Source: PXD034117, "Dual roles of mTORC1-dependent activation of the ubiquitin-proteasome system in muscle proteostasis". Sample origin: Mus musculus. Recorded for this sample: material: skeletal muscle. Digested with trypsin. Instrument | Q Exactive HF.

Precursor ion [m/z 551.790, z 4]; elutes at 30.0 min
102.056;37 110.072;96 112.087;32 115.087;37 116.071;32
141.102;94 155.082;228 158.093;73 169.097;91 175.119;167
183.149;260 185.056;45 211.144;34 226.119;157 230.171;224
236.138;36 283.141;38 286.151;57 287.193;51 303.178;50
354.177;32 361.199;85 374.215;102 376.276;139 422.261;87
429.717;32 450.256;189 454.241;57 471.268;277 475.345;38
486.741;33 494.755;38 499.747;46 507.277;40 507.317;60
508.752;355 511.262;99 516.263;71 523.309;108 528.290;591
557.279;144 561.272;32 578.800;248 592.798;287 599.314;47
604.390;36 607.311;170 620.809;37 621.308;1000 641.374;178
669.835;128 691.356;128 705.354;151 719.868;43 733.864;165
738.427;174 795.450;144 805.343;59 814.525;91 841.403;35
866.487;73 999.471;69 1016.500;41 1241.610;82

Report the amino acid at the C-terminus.
The residue is arginine (R).

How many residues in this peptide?
Residue count: 22.

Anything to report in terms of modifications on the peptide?
Yes, this peptide has a TMT 6/10/11-plex tag on the N-terminus.

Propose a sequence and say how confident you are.
(tmt)-NGDRGETGPAGPAGPIGPAGAR
Conf.: high
Next best: none

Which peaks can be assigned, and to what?
102.056 -> immonium E, 112.087 -> immonium R-17, 141.102 -> PA-28 internal, 155.082 -> GP internal, 158.093 -> y1-17, 169.097 -> PA internal, 175.119 -> y1, 183.149 -> PI-28 internal, 211.144 -> PI internal, 226.119 -> GPA internal, 230.171 -> whole tag, 236.138 -> y5(2+), 283.141 -> GPAG internal, 286.151 -> y3-17, 303.178 -> y3, 374.215 -> y4, 429.717 -> b6(2+), 454.241 -> y5-17, 471.268 -> y5, 499.747 -> b8-18(2+), 508.752 -> b8(2+), 511.262 -> y6-17, 516.263 -> b3, 528.290 -> y6, 557.279 -> b9(2+), 592.798 -> b10(2+), 621.308 -> b11(2+), 641.374 -> y7, 669.835 -> b12(2+), 705.354 -> b13(2+), 733.864 -> b14(2+), 738.427 -> y8, 795.450 -> y9, 841.403 -> b6-17, 866.487 -> y10, 999.471 -> b8-17, 1016.500 -> b8, 1241.610 -> b11